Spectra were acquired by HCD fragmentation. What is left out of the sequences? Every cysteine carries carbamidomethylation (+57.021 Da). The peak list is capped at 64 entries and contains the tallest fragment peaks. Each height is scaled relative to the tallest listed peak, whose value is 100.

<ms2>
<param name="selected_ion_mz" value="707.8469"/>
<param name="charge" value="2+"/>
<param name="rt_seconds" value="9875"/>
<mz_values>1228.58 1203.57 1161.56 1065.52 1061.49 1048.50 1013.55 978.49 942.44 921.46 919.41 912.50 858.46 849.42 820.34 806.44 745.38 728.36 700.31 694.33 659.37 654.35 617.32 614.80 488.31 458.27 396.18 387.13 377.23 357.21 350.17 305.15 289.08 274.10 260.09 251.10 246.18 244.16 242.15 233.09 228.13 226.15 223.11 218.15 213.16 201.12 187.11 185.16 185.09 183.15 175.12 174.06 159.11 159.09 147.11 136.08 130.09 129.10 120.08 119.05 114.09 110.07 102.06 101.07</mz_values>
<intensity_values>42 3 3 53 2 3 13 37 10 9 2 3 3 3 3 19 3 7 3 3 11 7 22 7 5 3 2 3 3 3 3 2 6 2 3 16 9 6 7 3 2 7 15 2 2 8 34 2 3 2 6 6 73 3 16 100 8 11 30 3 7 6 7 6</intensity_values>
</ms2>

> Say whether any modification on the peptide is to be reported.
None.

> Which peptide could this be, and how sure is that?
SVYSGDFGNLEVK
ID confidence: 99%
Competing matches: nothing close

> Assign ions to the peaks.
102.06	E immonium
120.08	F immonium
129.10	y1-H2O+
130.09	y1-NH3+
136.08	Y immonium
147.11	y1+
159.11	a2+
187.11	b2+
223.11	internal-YS-CO
228.13	internal-NL
233.09	internal-YS-H2O
246.18	y2+
251.10	internal-YS
260.09	internal-SGD
350.17	b3+
357.21	y3-H2O+
488.31	y4+
614.80	y11++
659.37	y6+
806.44	y7+
921.46	y8+
978.49	y9+
1048.50	y10-NH3+
1065.52	y10+
1228.58	y11+

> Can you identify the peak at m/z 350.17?
The peak at m/z 350.17 belongs to b3+, i.e. the first 3 residues (SVY), charge 1+.

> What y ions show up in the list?
y1, y2, y4, y6, y7, y8, y9, y10 and y11.

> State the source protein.
Synaptotagmin-like protein 2 (SYTL2, Q9HCH5), residues 617 to 629.